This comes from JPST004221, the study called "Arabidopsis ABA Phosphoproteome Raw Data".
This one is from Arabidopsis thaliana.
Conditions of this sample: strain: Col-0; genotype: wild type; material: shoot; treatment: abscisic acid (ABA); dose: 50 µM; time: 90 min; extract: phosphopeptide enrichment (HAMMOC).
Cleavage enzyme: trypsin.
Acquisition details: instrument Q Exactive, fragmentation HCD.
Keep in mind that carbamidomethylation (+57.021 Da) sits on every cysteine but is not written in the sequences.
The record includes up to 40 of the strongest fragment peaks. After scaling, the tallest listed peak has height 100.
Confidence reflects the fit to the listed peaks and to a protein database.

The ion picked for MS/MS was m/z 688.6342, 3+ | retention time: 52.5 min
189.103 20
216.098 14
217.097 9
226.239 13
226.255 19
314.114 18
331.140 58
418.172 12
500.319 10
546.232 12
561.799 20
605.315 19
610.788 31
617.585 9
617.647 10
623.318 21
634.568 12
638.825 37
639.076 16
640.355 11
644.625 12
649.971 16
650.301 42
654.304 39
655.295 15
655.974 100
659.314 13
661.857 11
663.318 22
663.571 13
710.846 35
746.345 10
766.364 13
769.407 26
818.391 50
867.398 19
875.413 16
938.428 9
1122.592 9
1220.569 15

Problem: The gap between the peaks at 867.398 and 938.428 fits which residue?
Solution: The gap amounts to 71.030; the matching residue is alanine (A) at residue mass 71.037.

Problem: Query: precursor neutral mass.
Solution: Taking the proton mass 1.00728 off the m/z and then multiplying by 3 gives 2062.881 Da.

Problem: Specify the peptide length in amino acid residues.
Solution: Peptide length = 18 residues.

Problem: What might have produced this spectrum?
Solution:
#1 S[Phospho]FNSQLSPANAAES[Phospho]PQKK	99%

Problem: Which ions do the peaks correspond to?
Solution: 216.098: internal SQ, 217.097: b2-H3PO4+, 331.140: b3-H3PO4+, 418.172: b4-H3PO4+, 500.319: y4+, 546.232: b5-H3PO4+, 561.799: y11-H3PO4++, 605.315: y12-H3PO4++, 610.788: y11++, 654.304: y12++, 655.974: precursor-H3PO4+++, 659.314: b6-H3PO4+, 661.857: y13-H3PO4++, 710.846: y13++, 746.345: b7-H3PO4+, 766.364: y14-NH3++, 818.391: y15++, 867.398: y7+, 875.413: y16++, 938.428: y8+, 1122.592: y11-H3PO4+, 1220.569: y11+